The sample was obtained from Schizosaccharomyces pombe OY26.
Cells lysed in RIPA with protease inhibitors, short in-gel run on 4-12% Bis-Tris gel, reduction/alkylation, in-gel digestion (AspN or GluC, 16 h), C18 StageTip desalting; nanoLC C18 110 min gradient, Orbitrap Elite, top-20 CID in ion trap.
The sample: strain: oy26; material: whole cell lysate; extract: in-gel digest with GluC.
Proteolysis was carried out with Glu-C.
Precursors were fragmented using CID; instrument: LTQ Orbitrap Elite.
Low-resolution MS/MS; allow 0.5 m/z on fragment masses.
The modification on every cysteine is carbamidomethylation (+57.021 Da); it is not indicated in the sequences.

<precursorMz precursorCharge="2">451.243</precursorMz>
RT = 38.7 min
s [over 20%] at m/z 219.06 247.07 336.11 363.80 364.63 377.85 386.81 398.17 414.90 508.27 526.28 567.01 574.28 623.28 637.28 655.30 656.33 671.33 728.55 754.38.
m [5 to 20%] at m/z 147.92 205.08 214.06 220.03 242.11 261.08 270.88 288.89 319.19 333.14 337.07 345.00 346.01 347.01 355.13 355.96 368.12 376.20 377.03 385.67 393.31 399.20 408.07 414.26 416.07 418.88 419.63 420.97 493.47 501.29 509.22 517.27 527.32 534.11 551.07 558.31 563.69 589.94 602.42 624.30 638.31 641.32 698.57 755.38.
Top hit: FVEKHLE [secure]
PTMs: none
Elemental formula: C42H64N10O12
Share of listed intensity explained: 41%
Source protein: Obg-like ATPase 1 (SPAC27E2.03c, O13998)
Position in protein: 158-164
Protein's organism: Schizosaccharomyces pombe
Neutral mass: 900.471 Da
Stretches of unproven order: F1-V2
Fragment ions: 147.92 = y1; 261.08 = y2; 398.17 = y3; 526.28 = y4; 655.30 = y5; 247.07 = b2; 376.20 = b3; 641.32 = b5; 508.27 = y4-H2O; 637.28 = y5-H2O; 623.28 = b5-H2O; 219.06 = a2; 377.85 = y6++ or b6++; 754.38 = y6 or b6; 399.20 = y3 M+1; 527.32 = y4 M+1; 656.33 = y5 M+1